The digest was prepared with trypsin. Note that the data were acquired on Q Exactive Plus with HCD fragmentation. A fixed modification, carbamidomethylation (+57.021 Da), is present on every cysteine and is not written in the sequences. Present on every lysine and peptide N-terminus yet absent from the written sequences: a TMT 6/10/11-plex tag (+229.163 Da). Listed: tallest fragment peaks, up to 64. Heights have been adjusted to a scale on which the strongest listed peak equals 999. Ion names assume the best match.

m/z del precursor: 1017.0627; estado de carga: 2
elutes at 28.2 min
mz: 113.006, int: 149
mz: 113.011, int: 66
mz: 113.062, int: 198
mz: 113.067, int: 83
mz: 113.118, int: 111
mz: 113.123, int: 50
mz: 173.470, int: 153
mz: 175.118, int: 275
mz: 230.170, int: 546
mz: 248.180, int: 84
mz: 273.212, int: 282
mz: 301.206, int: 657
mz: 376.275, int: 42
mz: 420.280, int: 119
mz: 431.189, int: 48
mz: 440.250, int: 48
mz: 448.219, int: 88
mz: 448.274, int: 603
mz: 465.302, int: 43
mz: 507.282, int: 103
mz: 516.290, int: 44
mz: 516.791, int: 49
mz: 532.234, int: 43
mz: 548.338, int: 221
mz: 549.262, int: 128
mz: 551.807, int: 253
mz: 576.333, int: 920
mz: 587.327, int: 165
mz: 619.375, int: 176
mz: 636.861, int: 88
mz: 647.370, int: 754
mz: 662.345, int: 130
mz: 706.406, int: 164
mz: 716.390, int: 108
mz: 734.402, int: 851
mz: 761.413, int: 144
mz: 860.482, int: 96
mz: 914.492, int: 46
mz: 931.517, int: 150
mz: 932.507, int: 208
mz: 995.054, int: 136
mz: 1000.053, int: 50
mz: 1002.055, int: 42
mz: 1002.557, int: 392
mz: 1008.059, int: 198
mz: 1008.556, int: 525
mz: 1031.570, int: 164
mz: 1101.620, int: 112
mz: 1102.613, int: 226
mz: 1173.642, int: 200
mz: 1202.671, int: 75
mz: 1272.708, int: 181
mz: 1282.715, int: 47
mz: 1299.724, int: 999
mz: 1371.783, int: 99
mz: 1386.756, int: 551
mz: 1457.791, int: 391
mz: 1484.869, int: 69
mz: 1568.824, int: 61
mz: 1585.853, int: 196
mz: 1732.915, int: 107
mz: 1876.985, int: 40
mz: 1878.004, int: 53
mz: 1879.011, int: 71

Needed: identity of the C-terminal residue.
Arginine, R.

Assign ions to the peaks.
175.118 y1 +R; 549.262 y5; 662.345 y6 +L; 761.413 y7 +V; 860.482 y8 +V; 931.517 y9 +A; 1002.557 y10 +A; 1101.620 y11 +V; 1202.671 y12 +T; 1299.724 y13 +P; 1386.756 y14 +S; 1457.791 y15 +A; 1585.853 y16 +Q; 1732.915 y17 +F; 301.206 b1 +A; 448.274 b2 +F; 576.333 b3 +Q; 647.370 b4 +A; 734.402 b5 +S; 932.507 b7 +PT; 1031.570 b8 +V; 1102.613 b9 +A; 1173.642 b10 +A; 1272.708 b11 +V; 1371.783 b12 +V; 1484.869 b13 +L; 431.189 y4-NH3; 532.234 y5-NH3; 1568.824 y16-NH3; 716.390 b5-H2O; 914.492 b7-H2O; 273.212 a1; 420.280 a2; 548.338 a3; 619.375 a4; 706.406 a5; 1008.059 precursor-H2O^2; 1008.556 precursor-NH3^2; 440.250 internal PTVAA; 230.170 cleaved tag

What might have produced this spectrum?
#1 AFQASPTVAAVVLTGSER	almost certain, 99%